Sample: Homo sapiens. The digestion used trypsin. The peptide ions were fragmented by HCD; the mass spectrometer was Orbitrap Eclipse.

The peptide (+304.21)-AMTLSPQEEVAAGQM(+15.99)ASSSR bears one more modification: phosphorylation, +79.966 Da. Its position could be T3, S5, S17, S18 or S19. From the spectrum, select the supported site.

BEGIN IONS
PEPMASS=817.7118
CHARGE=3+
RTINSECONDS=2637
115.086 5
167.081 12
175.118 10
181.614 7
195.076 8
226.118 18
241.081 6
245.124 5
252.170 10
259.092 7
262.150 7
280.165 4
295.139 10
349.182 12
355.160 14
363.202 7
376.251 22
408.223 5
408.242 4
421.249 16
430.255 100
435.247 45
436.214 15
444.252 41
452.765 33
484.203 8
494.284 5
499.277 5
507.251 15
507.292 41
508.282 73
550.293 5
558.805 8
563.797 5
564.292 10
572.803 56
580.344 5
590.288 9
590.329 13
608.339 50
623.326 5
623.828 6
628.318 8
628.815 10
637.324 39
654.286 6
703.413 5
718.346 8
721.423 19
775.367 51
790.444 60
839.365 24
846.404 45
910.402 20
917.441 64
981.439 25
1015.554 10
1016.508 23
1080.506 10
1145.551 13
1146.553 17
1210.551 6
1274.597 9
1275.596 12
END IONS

The modification resides on S5; written in full, (+304.21)-AMTLS(+79.97)PQEEVAAGQM(+15.99)ASSSR. ion(s): b(3) at 608.339 and b(4) at 721.423 | fits: S5 | does not fit: T3. There is a fit between y(8) at 839.365, y(9) at 910.402 and y(10) at 981.439 and S5, and none between y(8) at 839.365, y(9) at 910.402 and y(10) at 981.439 and S17. A modification at S5 accounts for y(8) at 839.365, y(9) at 910.402 and y(10) at 981.439, whereas one at S18 does not.

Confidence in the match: very high, 99%
Ions assigned: {"y(10)-64": 917.441, "b(5)-98": 790.444, "y(8)-64": 775.367, "b(3)": 608.339, "y(9)-64": 846.404, "b(2)": 507.292, "y(10)": 981.439, "y(8)": 839.365, "y(11)-64": 1016.508, "b(1)": 376.251, "y(9)": 910.402, "b(4)": 721.423, "y(12)-64 iso1": 1146.553, "y(5)": 507.251, "y(4)": 436.214, "int. PQE": 355.160, "y(12)-64": 1145.551, "b(3)-18": 590.329, "y(13)-64 iso1": 1275.596, "y(3)": 349.182, "b(7)-98": 1015.554, "y(11)": 1080.506, "y(1)": 175.118, "y(13)-64": 1274.597, "y(6)-64": 590.288, "int. PQEE": 484.203, "y(7)-64": 718.346, "y(2)": 262.150, "y(6)": 654.286, "b(4)-18": 703.413, "a(3)": 580.344, "y(2)-17": 245.124}